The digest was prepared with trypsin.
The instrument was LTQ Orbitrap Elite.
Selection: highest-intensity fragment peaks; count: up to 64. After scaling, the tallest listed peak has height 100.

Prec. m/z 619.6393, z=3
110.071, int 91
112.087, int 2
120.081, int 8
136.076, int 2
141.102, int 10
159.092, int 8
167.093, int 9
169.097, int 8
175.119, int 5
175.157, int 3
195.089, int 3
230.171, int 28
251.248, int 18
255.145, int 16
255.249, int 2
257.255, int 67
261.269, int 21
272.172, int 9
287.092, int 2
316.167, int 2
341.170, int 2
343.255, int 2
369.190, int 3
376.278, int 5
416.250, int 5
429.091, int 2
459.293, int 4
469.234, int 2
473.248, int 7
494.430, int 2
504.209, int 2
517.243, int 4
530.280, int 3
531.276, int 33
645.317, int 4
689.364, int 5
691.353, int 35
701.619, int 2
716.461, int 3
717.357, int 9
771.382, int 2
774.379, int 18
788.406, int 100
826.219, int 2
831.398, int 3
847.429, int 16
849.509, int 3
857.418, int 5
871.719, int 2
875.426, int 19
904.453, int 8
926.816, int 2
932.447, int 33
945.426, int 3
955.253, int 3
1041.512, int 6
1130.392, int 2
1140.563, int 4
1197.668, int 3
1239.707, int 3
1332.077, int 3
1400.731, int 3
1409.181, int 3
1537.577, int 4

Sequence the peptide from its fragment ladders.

With m/z 619.6393 and charge 3+, the precursor has a neutral mass of 1855.896 Da.

y ladder, read from the C-terminal end, beginning with water plus a proton (19.018):
y1 175.119: +156.101 = R
y2 272.172: +97.053 = P
y4 473.248: +201.076 = a gap (could be N + S, in either order)
y6 691.353: +218.105 = a gap (could be A + F, in either order)
y7 788.406: +97.053 = P
y? 1140.563: +352.157 = an unread stretch
From the last y ion to the intact peptide (MH+): 716.34 = an unread stretch

Start at 1.007 (a proton) and follow the b series from the N-terminus:
b1 416.250: +415.243 = W with the terminal +229.16
b2 531.276: +115.026 = D
b3 717.357: +186.081 = W
b4 774.379: +57.022 = G
b5 875.426: +101.047 = T
b6 932.447: +57.021 = G

Given the precursor mass, the b ion at 932.447 and the y ion at 788.406 break bonds that are 137.06 apart: H

These steps get as far as [+229.1629]-WDWGTGHP[218.105][201.076]PR, leaving the gaps open.

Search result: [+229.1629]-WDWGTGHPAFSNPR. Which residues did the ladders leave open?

- AF: calculated 218.106, observed 218.105
- SN: calculated 201.075, observed 201.076
Calculated mass 1855.896 Da; observed 1855.896 Da.

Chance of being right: 0.99
Explained peaks: 175.12 (y1), 272.17 (y2), 473.25 (y4), 691.35 (y6), 788.41 (y7), 1140.56 (y11), 416.25 (b1), 531.28 (b2), 717.36 (b3), 774.38 (b4), 875.43 (b5), 932.45 (b6), 255.15 (y2-NH3), 369.19 (y3-NH3), 771.38 (y7-NH3), 857.42 (b5-H2O), 689.36 (a3), 847.43 (a5), 904.45 (a6), 141.10 (int PA-CO), 167.09 (int GH-CO), 169.10 (int PA), 195.09 (int GH), 316.17 (int PAF), 517.24 (int PAFSN), 110.07 (immonium H), 112.09 (immonium R-NH3), 120.08 (immonium F), 159.09 (immonium W), 230.17 (tag ion)